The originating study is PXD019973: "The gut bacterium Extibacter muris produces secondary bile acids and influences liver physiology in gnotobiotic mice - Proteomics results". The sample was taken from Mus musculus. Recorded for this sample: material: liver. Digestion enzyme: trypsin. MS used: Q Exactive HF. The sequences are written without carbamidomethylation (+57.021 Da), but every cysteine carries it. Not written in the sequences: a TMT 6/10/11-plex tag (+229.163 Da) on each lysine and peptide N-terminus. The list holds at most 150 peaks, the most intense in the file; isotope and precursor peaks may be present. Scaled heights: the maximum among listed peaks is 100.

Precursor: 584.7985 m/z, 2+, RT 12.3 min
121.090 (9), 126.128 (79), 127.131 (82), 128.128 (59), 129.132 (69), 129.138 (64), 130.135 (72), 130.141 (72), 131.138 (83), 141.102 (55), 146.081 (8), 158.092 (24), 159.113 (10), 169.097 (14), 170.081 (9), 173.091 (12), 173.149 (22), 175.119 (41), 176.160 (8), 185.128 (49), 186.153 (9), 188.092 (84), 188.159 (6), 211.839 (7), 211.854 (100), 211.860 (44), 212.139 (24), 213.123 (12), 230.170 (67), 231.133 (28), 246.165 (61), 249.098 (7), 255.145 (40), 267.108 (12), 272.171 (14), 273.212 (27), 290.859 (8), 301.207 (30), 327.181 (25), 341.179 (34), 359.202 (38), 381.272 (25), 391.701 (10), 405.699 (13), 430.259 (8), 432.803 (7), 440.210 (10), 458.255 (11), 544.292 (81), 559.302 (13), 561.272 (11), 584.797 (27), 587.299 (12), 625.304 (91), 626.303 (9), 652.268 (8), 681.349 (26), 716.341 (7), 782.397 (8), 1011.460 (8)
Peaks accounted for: y1 +R at 175.119, y2 +P at 272.171, y3 +S at 359.202, y5 +HE at 625.304, b1 +A at 301.207, b3 +QD at 544.292, b4 +H at 681.349, b4^2+ at 341.179, b5^2+ +E at 405.699, y1-17 at 158.092, y2-17 at 255.145, b6-18^2+ at 440.210, a1 at 273.212, precursor^2+ at 584.797, cleaved tag at 230.170, reporter ion at 126.128, reporter ion at 127.131, reporter ion at 128.128, reporter ion at 129.132, reporter ion at 129.138, reporter ion at 130.135, reporter ion at 130.141, reporter ion at 131.138, y5 iso1 at 626.303
Ranking:
1. AQDHESPR (confidence 0.99)
Modifications: only the fixed ones
Molecular formula: C45[13C]4H78N15[15N]O17
Monoisotopic mass: 1167.5835 Da
Cleavages seen: 6 of 7
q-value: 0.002
Order not shown by the fragments: Q2-D3